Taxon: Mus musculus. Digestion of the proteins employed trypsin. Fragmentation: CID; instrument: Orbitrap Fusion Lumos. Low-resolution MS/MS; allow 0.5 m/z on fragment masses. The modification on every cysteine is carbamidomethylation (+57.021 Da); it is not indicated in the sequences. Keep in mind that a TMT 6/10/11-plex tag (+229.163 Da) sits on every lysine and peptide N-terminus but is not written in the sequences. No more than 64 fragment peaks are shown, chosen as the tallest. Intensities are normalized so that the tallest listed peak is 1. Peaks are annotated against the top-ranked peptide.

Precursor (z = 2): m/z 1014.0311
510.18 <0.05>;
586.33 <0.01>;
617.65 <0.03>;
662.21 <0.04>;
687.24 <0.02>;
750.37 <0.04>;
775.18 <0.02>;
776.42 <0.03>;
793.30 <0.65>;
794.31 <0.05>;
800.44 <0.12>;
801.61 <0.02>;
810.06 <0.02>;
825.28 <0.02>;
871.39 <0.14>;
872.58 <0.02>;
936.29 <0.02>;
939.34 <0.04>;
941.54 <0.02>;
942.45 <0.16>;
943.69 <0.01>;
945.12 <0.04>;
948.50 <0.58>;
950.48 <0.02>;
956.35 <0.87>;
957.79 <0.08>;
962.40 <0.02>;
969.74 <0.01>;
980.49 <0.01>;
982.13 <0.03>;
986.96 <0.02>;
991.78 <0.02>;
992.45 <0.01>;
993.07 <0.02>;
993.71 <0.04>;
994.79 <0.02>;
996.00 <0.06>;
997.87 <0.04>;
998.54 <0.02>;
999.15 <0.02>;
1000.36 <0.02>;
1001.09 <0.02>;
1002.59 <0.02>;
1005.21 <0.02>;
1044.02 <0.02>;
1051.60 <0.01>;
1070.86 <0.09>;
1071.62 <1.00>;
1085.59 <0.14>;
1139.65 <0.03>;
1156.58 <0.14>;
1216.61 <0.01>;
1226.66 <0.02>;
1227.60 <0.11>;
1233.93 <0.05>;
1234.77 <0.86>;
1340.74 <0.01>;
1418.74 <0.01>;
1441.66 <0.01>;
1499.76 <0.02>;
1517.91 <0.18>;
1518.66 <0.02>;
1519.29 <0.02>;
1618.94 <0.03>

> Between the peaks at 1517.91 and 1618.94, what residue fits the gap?
The observed gap, 101.03, agrees with the residue mass of threonine (T), 101.05.

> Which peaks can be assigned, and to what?
b8 (1071.62), y8 (956.35), b9 (1234.77), y7 (793.30), b12 (1517.91), b7 (942.45), y9 (1085.59), b6 (871.39), y10 (1156.58), b5 (800.44), y11 (1227.60), y7 M+1 (794.31), y4 (510.18), y8-NH3 (939.34), b13 (1618.94), y7-NH3 (776.42), y10-NH3 (1139.65), b12-H2O (1499.76), b6 M+1 (872.58), b5 M+1 (801.61)

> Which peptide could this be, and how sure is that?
{"QIDTLAAEYPSVTNYL": "98%"}